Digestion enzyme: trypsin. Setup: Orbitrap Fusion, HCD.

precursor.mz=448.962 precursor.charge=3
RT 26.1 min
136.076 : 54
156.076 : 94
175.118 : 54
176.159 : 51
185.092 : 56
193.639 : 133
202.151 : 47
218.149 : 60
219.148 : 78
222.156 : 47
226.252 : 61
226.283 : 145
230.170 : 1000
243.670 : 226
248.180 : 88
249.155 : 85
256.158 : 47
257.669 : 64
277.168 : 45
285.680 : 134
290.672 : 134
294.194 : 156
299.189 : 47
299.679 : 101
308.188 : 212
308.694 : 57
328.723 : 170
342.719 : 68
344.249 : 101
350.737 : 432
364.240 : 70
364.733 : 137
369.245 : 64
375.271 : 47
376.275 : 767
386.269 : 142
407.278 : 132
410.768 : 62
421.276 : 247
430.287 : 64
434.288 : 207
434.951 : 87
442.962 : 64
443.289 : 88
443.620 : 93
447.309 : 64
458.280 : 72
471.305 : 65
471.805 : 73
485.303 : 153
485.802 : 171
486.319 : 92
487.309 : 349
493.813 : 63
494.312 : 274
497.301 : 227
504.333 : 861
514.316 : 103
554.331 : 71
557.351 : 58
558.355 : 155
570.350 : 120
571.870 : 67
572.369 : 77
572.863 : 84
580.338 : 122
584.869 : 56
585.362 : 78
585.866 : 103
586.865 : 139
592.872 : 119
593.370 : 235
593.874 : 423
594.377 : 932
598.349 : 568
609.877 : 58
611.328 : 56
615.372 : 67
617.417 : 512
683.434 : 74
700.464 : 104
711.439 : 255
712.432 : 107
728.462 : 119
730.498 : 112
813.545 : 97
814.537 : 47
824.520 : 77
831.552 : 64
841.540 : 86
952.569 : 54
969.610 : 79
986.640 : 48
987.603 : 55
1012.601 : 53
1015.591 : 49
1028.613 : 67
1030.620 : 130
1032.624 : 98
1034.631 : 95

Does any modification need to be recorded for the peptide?
Yes, as follows: a TMT 6/10/11-plex tag on the N-terminus and a TMT 6/10/11-plex tag on K7.

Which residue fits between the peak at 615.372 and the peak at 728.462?
Observed difference: 113.090. Matching residue: leucine or isoleucine (L/I). Residue mass: 113.084.

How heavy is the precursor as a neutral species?
Multiplying (m/z − 1.00728) by 3 gives a neutral mass of 1343.864 Da.

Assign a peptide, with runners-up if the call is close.
1) [+229.1629]-RQTLLQK[+229.1629], very strong, 99%

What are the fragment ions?
193.639 is b1²⁺; 230.170 is tag ion; 249.155 is b2-NH3²⁺; 257.669 is b2²⁺; 299.189 is b3-H2O²⁺; 299.679 is b3-NH3²⁺; 308.188 is b3²⁺; 364.733 is b4²⁺; 376.275 is y1; 386.269 is b1; 407.278 is y5-H2O²⁺; 421.276 is b5²⁺; 442.962 is parent-H2O³⁺; 443.289 is parent-NH3³⁺; 443.620 is parent-NH3³⁺ M+1; 471.305 is y6-H2O²⁺; 471.805 is y6-H2O²⁺ M+1; 485.303 is b6²⁺; 485.802 is b6²⁺ M+1; 486.319 is y2-H2O; 487.309 is y2-NH3; 497.301 is b2-NH3; 504.333 is y2; 598.349 is b3-NH3; 615.372 is b3; 617.417 is y3; 700.464 is a4; 711.439 is b4-NH3; 728.462 is b4; 730.498 is y4; 813.545 is y5-H2O; 814.537 is y5-NH3; 824.520 is b5-NH3; 831.552 is y5; 841.540 is b5; 952.569 is b6-NH3; 969.610 is b6